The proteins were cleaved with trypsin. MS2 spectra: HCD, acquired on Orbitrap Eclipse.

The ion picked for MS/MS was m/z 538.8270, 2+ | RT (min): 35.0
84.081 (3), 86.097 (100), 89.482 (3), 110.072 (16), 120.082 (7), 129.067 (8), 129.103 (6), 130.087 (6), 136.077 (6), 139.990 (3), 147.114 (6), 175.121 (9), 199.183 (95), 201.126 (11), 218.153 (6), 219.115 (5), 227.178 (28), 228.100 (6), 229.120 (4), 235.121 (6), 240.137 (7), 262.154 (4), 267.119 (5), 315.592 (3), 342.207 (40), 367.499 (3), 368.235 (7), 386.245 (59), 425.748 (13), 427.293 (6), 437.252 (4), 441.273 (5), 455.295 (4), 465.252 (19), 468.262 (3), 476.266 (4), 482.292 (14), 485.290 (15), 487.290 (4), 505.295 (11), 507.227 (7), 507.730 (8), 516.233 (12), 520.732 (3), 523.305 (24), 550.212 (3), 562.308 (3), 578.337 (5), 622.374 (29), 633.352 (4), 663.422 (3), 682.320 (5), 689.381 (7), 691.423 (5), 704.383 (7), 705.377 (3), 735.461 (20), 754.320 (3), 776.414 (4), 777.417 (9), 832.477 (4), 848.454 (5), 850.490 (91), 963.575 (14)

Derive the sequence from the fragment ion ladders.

The 2+ precursor at m/z 538.8270 corresponds to a neutral mass of 1075.639 Da.

y fragments, read from the C-terminus, starting with one water and one proton (19.018):
y1 147.114: +128.096 = K
y2 218.153: +71.039 = A
y4 386.245: +168.092 = maybe A + P; order not shown
y5 523.305: +137.060 = H
y6 622.374: +99.069 = V
y7 735.461: +113.087 = L/I
y8 850.490: +115.029 = D
y9 963.575: +113.085 = L/I
End of the y ladder to MH+: 113.07 = L/I

Take a proton (1.007) as the start and read the b series from the N-terminus:
b2 227.178: +226.171 = maybe L/I + L/I
b3 342.207: +115.029 = D
b4 455.295: +113.088 = L/I
b6 691.423: +236.128 = maybe H + V; order not shown

Combined: LLDLVH{168.092}AK. These steps give only the mass of each gap. L = Leu or Ile.

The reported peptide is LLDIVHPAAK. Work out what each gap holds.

168.092: PA, 168.090 by calculation
Calculated mass 1075.639 Da; observed 1075.639 Da.

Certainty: 99%
What each peak is: [(84.081, "K-NH3 immonium"), (86.097, "L/I immonium"), (110.072, "H immonium"), (129.103, "y1-H2O"), (130.087, "y1-NH3"), (147.114, "y1"), (199.183, "a2"), (201.126, "y2-NH3"), (218.153, "y2"), (227.178, "b2"), (229.120, "internal-LD"), (235.121, "internal-HP"), (240.137, "internal-PAA"), (262.154, "y5++"), (342.207, "b3"), (368.235, "y7++"), (386.245, "y4"), (425.748, "y8++"), (441.273, "internal-LDIV"), (455.295, "b4"), (465.252, "internal-DIVH"), (482.292, "y9++"), (523.305, "y5"), (622.374, "y6"), (691.423, "b6"), (735.461, "y7"), (832.477, "y8-H2O"), (850.490, "y8"), (963.575, "y9")]